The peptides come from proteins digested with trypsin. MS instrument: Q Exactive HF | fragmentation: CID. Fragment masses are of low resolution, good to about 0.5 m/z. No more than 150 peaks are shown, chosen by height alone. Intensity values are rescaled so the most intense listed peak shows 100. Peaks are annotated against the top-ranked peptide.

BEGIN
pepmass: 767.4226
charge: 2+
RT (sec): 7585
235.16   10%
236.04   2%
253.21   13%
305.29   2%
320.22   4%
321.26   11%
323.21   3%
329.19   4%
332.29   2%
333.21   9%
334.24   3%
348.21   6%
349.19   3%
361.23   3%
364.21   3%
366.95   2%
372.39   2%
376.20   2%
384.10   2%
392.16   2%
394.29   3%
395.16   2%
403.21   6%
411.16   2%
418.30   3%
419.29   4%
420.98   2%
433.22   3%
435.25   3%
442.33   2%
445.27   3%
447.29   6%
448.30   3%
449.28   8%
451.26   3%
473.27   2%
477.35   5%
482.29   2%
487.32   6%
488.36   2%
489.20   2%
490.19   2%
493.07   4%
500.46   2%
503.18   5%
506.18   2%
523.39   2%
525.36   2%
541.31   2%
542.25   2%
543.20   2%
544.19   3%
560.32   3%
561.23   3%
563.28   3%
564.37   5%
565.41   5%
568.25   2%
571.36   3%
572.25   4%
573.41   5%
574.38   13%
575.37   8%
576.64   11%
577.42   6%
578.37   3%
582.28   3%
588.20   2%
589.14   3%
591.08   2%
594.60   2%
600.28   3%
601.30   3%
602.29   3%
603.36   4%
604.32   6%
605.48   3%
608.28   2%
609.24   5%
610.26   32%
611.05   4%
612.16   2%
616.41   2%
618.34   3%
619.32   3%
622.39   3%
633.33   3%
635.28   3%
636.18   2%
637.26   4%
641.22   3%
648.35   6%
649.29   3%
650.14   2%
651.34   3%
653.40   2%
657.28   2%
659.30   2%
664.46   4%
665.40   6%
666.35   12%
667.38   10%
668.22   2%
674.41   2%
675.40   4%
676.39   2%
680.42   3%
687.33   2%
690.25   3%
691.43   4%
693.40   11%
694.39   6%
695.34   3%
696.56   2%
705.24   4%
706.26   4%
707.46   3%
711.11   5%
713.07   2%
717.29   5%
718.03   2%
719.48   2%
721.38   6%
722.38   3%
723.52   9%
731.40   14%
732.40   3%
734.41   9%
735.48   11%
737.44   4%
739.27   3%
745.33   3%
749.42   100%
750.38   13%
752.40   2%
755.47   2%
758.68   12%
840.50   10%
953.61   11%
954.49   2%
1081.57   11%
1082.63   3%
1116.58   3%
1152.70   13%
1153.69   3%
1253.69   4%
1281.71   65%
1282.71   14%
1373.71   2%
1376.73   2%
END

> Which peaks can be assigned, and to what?
253.21 (y2 +PH) | 1116.58 (y9) | 418.30 (b1 +[+304.2071]-L) | 565.41 (b2 +F) | 693.40 (b3 +Q) | 840.50 (b4 +F) | 953.61 (b5 +L) | 1081.57 (b6 +Q) | 1152.70 (b7 +A) | 1281.71 (b8 +E) | 235.16 (y2-H2O) | 364.21 (y3-H2O) | 435.25 (y4-H2O) | 563.28 (y5-H2O) | 675.40 (b3-H2O) | 665.40 (a3) | 758.68 (precursor-H2O 2+) | 954.49 (b5 13C) | 1082.63 (b6 13C) | 1153.69 (b7 13C) | 1282.71 (b8 13C)

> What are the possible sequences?
[+304.2071]-LFQFLQAEPH (confidence 0.99)